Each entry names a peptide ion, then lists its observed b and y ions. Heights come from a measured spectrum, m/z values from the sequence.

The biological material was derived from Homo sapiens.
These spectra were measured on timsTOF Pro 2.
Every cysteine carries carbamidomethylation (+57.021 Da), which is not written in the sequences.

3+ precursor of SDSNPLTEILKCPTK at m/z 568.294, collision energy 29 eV
BEGIN PEAKS
290.098; 0.30 = b3
345.213; 0.37 = y3
505.244; 0.34 = y4
545.302; 0.50 = y9²⁺
601.844; 0.27 = y10²⁺
614.278; 0.31 = b6
633.339; 0.20 = y5
650.371; 1.00 = y11²⁺
707.392; 0.27 = y12²⁺
746.423; 0.29 = y6
750.908; 0.60 = y13²⁺
808.422; 0.29 = y14²⁺
859.507; 0.31 = y7
988.550; 0.24 = y8
1070.536; 0.12 = b10
1089.597; 0.46 = y9
1299.734; 0.07 = y11
END PEAKS

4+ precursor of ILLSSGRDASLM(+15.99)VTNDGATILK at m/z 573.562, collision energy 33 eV
BEGIN PEAKS
301.697; 0.56 = y6²⁺
557.317; 0.60 = b11²⁺
602.387; 0.65 = y6
845.427; 0.59 = b16²⁺
860.949; 0.54 = y16²⁺
873.938; 1.00 = b17²⁺
909.457; 0.80 = b18²⁺
932.505; 0.62 = y9
959.981; 0.78 = b19²⁺
1016.523; 0.66 = b20²⁺
1260.662; 0.16 = b12
END PEAKS

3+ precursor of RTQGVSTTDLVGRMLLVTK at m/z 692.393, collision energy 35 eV
BEGIN PEAKS
248.160; 0.74 = y2
416.220; 0.71 = b8²⁺
443.236; 0.65 = b4
460.313; 0.68 = y4
473.733; 0.79 = b9²⁺
530.275; 0.82 = b10²⁺
542.305; 0.65 = b5
565.360; 0.96 = y10²⁺
622.873; 0.76 = y11²⁺
629.337; 0.75 = b6
730.384; 1.00 = b7
751.891; 0.80 = b14²⁺
808.433; 0.66 = b15²⁺
831.432; 0.21 = b8
845.482; 0.43 = y16²⁺
860.539; 0.57 = y7
864.975; 0.26 = b16²⁺
914.509; 0.68 = b17²⁺
917.560; 0.51 = y8
946.459; 0.57 = b9
960.035; 0.71 = y18²⁺
965.033; 0.47 = b18²⁺
1016.628; 0.52 = y9
1059.543; 0.82 = b10
END PEAKS